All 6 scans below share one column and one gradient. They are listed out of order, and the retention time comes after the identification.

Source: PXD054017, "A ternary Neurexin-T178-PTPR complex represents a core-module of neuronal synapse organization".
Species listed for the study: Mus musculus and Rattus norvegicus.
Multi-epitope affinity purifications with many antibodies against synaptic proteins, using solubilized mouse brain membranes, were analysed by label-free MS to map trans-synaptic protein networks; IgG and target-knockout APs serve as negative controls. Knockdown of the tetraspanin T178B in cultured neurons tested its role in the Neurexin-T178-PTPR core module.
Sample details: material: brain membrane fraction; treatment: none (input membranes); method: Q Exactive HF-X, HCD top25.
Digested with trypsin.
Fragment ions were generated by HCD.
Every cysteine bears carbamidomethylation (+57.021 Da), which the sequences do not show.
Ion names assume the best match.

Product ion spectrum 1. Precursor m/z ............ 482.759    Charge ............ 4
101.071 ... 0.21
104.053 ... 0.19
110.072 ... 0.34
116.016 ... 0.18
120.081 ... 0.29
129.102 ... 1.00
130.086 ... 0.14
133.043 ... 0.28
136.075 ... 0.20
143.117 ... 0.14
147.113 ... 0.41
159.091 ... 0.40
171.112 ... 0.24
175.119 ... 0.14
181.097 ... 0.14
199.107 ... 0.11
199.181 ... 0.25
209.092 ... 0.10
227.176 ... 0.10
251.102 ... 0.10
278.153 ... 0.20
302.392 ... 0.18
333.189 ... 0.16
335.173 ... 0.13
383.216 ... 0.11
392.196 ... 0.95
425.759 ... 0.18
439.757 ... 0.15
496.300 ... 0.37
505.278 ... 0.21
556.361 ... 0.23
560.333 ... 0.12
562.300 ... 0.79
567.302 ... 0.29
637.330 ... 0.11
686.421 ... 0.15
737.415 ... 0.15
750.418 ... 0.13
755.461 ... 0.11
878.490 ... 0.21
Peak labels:
m/z 129.102: y1-H2O
m/z 392.196: y4
m/z 562.300: y6
m/z 147.113: y1
m/z 496.300: b9++
m/z 110.072: imm(H)
m/z 133.043: imm(C(cam))
m/z 199.181: int. LI-CO
m/z 171.112: int. GI
m/z 505.278: y5
m/z 101.071: imm(Q)
m/z 278.153: y2
m/z 104.053: imm(M)
m/z 439.757: b8++
m/z 130.086: y1-NH3
m/z 143.117: int. GI-CO
m/z 335.173: y3
m/z 560.333: b10++
m/z 383.216: b7++
m/z 227.176: int. LI
Rank 1: LKEGISHLIQSCGLGGMK - 99%
Elution time: 82.3 minutes

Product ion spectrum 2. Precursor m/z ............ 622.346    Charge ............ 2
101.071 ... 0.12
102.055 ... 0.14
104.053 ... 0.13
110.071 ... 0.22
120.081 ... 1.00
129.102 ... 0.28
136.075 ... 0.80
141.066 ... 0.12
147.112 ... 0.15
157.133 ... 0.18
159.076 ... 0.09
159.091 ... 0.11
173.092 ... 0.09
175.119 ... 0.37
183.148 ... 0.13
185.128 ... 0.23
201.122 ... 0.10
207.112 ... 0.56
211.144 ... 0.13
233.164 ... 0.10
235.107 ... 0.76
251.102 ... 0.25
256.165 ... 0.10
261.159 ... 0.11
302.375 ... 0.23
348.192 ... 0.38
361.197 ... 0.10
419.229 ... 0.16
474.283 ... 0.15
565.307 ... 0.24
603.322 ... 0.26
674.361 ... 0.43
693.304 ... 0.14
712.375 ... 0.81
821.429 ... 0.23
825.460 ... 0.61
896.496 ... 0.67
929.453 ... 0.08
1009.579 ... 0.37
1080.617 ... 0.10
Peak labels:
m/z 120.081: imm(F)
m/z 712.375: y5
m/z 136.075: imm(Y)
m/z 235.107: b2
m/z 896.496: y7
m/z 825.460: y6
m/z 207.112: a2
m/z 348.192: b3
m/z 175.119: y1
m/z 1009.579: y8
m/z 565.307: y4
m/z 185.128: int. AL
m/z 157.133: int. AL-CO
m/z 419.229: b4
m/z 261.159: int. IF
m/z 233.164: int. IF-CO
m/z 256.165: int. ALA
m/z 1080.617: y9
Rank 1: YALAIFLNYR - 99%
Elution time: 124.1 minutes

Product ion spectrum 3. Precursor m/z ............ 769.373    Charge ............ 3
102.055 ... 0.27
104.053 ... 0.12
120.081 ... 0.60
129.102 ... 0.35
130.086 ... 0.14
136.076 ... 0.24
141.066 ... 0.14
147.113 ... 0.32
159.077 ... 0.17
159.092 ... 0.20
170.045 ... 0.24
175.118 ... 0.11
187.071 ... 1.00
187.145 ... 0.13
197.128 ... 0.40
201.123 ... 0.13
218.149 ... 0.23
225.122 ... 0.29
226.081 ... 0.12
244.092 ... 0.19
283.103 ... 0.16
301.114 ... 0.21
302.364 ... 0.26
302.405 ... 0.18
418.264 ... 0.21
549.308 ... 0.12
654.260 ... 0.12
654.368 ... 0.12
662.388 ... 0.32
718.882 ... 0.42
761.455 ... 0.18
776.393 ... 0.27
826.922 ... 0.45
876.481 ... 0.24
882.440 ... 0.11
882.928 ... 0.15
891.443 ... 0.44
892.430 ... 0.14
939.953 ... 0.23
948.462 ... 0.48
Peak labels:
m/z 187.071: int. GE
m/z 120.081: imm(F)
m/z 948.462: y16++
m/z 826.922: y14++
m/z 891.443: y15++
m/z 718.882: y12++
m/z 197.128: a2
m/z 129.102: y1-H2O
m/z 662.388: y6
m/z 147.113: y1
m/z 225.122: b2
m/z 102.055: imm(E)
m/z 776.393: y13++
m/z 876.481: y8
m/z 939.953: y16-NH3++
m/z 218.149: y2
m/z 418.264: y4
m/z 301.114: int. GEN
m/z 244.092: int. EN
m/z 761.455: y7
m/z 159.077: int. GE-CO
m/z 283.103: int. GEN-H2O
m/z 882.928: y15-NH3++
m/z 130.086: y1-NH3
m/z 201.123: y2-NH3
m/z 226.081: int. EN-H2O
m/z 549.308: y5
m/z 654.260: b6
m/z 654.368: y11++
m/z 104.053: imm(M)
m/z 882.440: y15-H2O++
Rank 1: (pyro)-QIGENETDERFQDVLMSLAK - 99%
Elution time: 134.5 minutes

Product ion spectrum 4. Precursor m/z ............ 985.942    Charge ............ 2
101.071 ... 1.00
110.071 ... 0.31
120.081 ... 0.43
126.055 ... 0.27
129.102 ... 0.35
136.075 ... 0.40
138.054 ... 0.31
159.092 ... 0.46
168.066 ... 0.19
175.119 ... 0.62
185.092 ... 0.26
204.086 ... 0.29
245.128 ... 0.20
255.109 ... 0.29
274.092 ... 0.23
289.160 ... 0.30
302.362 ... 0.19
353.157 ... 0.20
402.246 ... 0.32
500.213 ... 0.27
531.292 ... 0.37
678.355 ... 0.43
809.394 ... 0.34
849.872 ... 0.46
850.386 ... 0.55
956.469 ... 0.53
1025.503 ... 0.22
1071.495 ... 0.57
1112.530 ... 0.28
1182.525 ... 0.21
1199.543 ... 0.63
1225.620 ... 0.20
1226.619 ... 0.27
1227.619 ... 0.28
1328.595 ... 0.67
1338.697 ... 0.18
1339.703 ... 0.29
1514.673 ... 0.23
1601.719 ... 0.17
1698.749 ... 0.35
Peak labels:
m/z 101.071: imm(Q)
m/z 1328.595: y10
m/z 1199.543: y9
m/z 175.119: y1
m/z 1071.495: y8
m/z 850.386: y13++ 13C
m/z 956.469: y7
m/z 159.092: imm(W)
m/z 849.872: y13++
m/z 120.081: imm(F)
m/z 678.355: y5
m/z 531.292: y4
m/z 1698.749: y13
m/z 809.394: y6
m/z 402.246: y3
m/z 289.160: y2
m/z 255.109: b3-H2O
m/z 500.213: int. PSWE
m/z 185.092: int. PS
m/z 1514.673: y11
m/z 1182.525: y9-NH3
m/z 245.128: a3
m/z 1601.719: y12
Rank 1: GSQPSWEQDFMFEINR - 99%
Elution time: 126.9 minutes

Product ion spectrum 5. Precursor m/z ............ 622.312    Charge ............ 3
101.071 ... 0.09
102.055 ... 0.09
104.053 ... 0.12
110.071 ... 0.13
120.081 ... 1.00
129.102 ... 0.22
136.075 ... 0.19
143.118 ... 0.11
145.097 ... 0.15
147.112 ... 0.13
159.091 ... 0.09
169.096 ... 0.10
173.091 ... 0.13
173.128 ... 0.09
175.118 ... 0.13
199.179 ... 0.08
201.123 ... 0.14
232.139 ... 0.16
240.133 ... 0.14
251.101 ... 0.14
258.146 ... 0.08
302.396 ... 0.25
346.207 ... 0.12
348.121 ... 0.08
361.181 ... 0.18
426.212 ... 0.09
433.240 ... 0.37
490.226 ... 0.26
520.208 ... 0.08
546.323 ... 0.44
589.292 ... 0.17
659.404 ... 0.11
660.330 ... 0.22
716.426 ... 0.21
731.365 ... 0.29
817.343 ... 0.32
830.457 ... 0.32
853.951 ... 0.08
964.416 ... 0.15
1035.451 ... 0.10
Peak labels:
m/z 120.081: imm(F)
m/z 546.323: y5
m/z 433.240: y4
m/z 817.343: b7
m/z 129.102: y1-H2O
m/z 716.426: y7
m/z 964.416: b8
m/z 240.133: b3
m/z 201.123: int. LS
m/z 147.112: y1
m/z 346.207: y3
m/z 659.404: y6
m/z 1035.451: b9
m/z 169.096: b2
m/z 173.128: int. LS-CO
m/z 101.071: imm(Q)
m/z 159.091: imm(W)
m/z 426.212: b4
m/z 102.055: imm(E)
m/z 258.146: y2-NH3
Rank 1: APAWFEDFANGLLSAQK - 99%
Elution time: 137.2 minutes

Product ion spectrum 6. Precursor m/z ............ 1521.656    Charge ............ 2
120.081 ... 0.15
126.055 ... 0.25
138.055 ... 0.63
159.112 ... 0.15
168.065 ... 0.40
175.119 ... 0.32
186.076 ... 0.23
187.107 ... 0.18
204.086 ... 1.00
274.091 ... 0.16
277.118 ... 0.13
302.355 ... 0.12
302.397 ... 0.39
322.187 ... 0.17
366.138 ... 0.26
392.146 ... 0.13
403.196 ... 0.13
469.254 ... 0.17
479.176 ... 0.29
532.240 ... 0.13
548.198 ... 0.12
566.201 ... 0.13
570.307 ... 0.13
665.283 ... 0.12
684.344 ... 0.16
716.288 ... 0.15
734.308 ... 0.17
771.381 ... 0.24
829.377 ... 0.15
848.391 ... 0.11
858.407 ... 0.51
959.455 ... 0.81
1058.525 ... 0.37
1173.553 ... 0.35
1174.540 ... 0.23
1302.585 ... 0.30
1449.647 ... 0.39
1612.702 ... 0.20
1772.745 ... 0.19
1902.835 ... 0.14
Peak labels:
m/z 959.455: y8
m/z 858.407: y7
m/z 1449.647: y12
m/z 1058.525: y9
m/z 1173.553: y10
m/z 175.119: y1
m/z 1302.585: y11
m/z 479.176: int. SFED
m/z 771.381: y6
m/z 1174.540: y10 13C
m/z 1612.702: y13
m/z 1772.745: y14
m/z 187.107: b2
m/z 469.254: y3
m/z 322.187: y2
m/z 734.308: b7-H2O
m/z 684.344: y5
m/z 120.081: imm(F)
m/z 159.112: a2
m/z 392.146: int. FED
m/z 570.307: y4
m/z 532.240: b5-H2O
m/z 277.118: int. FE
m/z 403.196: b4-H2O
m/z 665.283: b6
Rank 1: SVSFEDSLFEECYFEDVTSSNTFFR - 99%
Elution time: 138.9 minutes